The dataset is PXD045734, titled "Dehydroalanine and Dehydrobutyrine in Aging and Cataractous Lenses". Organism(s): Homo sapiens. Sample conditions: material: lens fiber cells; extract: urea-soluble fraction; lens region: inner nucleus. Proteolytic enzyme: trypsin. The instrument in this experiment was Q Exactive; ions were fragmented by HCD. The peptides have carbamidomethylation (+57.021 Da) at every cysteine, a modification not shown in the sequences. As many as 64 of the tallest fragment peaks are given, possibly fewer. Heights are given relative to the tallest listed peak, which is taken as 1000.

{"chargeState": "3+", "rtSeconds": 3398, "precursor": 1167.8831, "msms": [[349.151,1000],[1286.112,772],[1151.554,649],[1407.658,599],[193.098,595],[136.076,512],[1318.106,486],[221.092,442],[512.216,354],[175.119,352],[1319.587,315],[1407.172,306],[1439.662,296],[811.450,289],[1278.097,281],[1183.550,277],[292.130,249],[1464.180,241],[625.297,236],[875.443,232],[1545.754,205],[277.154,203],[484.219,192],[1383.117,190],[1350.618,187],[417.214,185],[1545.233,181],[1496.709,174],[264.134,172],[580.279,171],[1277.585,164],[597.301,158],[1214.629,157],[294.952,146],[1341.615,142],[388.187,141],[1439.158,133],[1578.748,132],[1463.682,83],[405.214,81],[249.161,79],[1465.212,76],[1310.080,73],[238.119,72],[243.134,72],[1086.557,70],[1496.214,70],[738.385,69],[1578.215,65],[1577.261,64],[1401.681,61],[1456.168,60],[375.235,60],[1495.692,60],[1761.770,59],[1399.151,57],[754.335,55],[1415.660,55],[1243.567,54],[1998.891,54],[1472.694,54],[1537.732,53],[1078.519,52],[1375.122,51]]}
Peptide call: GYQYLLEPGDFRHWNEW(+31.99)GAFQPQM(+15.99)QSLR - outside chance
Observed mass: 3500.627 Da
Explained peaks:
136.076  immonium Y
175.119  y1
193.098  a2
221.092  b2
349.151  b3
375.235  y3
405.214  int QYL
484.219  a4
512.216  b4
597.301  a5
625.297  b5
738.385  b6
875.443  y7
1151.554  y18-CH4SO^2
1183.550  y18^2
1214.629  y11-CH4SO
1318.106  y21^2
1407.172  y23-CH4SO^2
1439.158  y23^2
1439.662  y23^2 13C
1495.692  y24^2
1496.709  y12
1545.233  y25-CH4SO^2
1577.261  y25^2